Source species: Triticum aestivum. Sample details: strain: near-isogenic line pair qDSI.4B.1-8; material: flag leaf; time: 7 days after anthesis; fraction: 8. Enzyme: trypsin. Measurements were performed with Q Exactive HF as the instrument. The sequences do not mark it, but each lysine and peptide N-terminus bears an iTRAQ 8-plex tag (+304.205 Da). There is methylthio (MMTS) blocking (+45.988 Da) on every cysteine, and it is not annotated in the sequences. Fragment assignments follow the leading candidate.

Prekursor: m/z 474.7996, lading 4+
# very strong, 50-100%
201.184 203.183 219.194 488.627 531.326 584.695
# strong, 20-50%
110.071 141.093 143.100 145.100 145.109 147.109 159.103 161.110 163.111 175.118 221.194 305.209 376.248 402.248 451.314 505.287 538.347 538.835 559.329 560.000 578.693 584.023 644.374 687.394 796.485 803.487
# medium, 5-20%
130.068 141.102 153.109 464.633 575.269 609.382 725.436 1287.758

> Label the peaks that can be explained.
y(1) = 451.314 | y(2) = 538.347 | y(3) = 609.382 | y(5) = 803.487 | y(5)^2 = 402.248 | y(7)^3 = 464.633 | b(1) = 376.248 | b(2) = 505.287 | b(4)-17^2 = 538.835 | intact tag = 305.209

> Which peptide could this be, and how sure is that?
AEKRPPASK [very high, 99%]

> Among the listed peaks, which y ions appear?
y1, y2, y3, y5 and y7.

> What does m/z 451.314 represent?
The signal at m/z 451.314 is annotated y(1): the last residue (K), charge 1+.